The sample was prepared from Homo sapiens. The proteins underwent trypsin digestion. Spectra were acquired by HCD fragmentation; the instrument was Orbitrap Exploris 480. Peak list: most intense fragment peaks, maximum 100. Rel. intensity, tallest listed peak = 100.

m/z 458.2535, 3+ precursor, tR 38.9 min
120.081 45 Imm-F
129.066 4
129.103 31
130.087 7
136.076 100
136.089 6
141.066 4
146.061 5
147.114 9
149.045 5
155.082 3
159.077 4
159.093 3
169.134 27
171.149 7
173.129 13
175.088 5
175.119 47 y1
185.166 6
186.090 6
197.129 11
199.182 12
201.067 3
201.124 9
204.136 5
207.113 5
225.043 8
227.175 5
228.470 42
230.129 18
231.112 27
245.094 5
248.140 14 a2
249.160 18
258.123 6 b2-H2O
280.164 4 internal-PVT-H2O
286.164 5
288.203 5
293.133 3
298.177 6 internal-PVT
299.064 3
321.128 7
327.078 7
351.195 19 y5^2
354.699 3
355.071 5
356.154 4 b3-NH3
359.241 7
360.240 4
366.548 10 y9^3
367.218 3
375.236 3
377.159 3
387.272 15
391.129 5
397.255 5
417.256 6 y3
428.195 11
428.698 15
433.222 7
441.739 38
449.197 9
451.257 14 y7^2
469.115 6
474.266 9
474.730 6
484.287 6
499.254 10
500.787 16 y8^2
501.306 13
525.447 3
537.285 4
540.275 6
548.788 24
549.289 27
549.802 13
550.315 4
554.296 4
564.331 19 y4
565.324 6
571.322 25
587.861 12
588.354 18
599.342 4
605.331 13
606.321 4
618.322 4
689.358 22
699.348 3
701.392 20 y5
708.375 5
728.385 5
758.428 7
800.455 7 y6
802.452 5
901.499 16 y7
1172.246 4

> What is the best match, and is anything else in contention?
1) QFPVTVHFNKR | 99%